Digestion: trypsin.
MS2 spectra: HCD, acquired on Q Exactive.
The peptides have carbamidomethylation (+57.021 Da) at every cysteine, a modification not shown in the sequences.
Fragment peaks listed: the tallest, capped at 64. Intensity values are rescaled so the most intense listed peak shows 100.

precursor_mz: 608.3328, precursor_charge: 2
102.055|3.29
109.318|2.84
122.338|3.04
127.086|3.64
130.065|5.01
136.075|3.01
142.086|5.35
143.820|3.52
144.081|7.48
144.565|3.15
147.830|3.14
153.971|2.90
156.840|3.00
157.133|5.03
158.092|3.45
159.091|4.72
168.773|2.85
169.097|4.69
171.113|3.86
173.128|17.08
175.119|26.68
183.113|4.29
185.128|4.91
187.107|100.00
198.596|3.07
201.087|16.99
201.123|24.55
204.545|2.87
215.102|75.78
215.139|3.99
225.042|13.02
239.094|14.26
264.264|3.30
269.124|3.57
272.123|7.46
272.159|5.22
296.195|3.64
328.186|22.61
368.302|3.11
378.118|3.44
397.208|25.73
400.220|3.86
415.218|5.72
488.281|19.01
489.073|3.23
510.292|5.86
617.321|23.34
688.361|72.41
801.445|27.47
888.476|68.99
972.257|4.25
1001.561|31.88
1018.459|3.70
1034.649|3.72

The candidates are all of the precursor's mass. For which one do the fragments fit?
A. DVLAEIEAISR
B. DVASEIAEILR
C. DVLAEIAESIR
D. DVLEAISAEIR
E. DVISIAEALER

E.

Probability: 99%
Peak assignments: 102.055 is E immonium; 157.133 is int(IA-CO); 158.092 is y1-NH3+; 173.128 is int(IS-CO); 175.119 is y1+; 183.113 is int(IS-H2O); 185.128 is int(IA); 187.107 is a2+; 201.087 is int(AE); 201.123 is int(IS); 215.102 is b2+; 272.123 is int(AEA); 272.159 is int(SIA); 328.186 is b3+; 397.208 is b4-H2O+; 400.220 is y3-NH3+; 415.218 is b4+; 488.281 is y4+; 510.292 is b5-H2O+; 617.321 is y5+; 688.361 is y6+; 801.445 is y7+; 888.476 is y8+; 1001.561 is y9+